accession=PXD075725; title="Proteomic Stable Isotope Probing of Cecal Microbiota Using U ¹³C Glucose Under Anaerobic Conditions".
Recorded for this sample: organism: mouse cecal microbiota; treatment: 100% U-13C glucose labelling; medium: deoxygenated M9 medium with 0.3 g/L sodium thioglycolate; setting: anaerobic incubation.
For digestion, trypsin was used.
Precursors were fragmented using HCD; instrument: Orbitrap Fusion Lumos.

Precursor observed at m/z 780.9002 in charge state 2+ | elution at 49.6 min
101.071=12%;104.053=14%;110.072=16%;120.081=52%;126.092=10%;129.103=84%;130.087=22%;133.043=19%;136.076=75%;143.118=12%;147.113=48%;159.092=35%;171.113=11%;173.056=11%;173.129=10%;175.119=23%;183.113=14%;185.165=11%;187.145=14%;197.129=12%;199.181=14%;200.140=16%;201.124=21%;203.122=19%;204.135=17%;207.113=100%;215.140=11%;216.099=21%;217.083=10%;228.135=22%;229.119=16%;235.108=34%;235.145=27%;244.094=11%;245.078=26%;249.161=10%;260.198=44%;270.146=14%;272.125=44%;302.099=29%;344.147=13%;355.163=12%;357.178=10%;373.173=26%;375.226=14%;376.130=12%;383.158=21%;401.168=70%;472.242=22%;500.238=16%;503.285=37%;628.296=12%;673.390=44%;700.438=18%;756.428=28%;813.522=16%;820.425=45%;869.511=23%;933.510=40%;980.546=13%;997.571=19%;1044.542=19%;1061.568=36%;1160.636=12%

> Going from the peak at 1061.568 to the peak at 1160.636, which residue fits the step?
It works out to 99.068, which fits valine (V) (residue mass 99.068).

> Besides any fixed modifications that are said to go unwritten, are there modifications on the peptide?
Yes, as follows: oxidation on M8.

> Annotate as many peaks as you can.
147.113 -> y1 | 260.198 -> y2 | 375.226 -> y3 | 503.285 -> y5 | 673.390 -> y7 | 820.425 -> y8 | 933.510 -> y9 | 1061.568 -> y10 | 1160.636 -> y11 | 272.125 -> b3 | 401.168 -> b4 | 500.238 -> b5 | 628.296 -> b6 | 130.087 -> y1-NH3 | 756.428 -> y8-CH4SO | 869.511 -> y9-CH4SO | 997.571 -> y10-CH4SO | 1044.542 -> y10-NH3 | 383.158 -> b4-H2O | 129.103 -> a2 | 373.173 -> a4 | 472.242 -> a5 | 228.135 -> internal-GLG | 244.094 -> internal-GAD | 302.099 -> internal-GDE | 344.147 -> internal-DEV | 357.178 -> internal-EVQ | 101.071 -> imm Q | 104.053 -> imm M

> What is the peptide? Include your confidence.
{"VGDEVQIM(ox)GLGADLK": "99%"}

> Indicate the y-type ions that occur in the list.
y1, y2, y3, y5, y7, y8, y9, y10 and y11.